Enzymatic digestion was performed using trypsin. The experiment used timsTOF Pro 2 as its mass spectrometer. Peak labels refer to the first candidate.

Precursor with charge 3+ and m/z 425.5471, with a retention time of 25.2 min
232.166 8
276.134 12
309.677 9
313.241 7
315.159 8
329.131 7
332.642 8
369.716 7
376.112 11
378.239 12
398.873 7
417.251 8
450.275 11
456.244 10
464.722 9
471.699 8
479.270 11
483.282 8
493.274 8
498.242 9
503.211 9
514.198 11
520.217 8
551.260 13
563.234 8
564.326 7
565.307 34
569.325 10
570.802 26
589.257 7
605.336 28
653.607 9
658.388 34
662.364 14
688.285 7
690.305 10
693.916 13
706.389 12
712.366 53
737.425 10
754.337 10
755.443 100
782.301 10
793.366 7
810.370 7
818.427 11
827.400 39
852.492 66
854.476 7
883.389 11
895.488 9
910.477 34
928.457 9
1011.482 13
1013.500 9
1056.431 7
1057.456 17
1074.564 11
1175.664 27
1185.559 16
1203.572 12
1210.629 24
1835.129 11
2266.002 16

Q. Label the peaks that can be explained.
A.
mz,ion
450.28,y3
565.31,y4
712.37,y5
827.40,y6
928.46,y7
464.72,y7++
1203.57,y9
563.23,b5
810.37,y6-NH3
1011.48,y8-CH4SO
1057.46,y8-H2O
1185.56,y9-H2O

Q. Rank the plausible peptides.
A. AKM(+15.99)TDFDRFK
Confidence in the match: 0.99

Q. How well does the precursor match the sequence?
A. The m/z calculates to 425.5448, so the error is +5.5 ppm.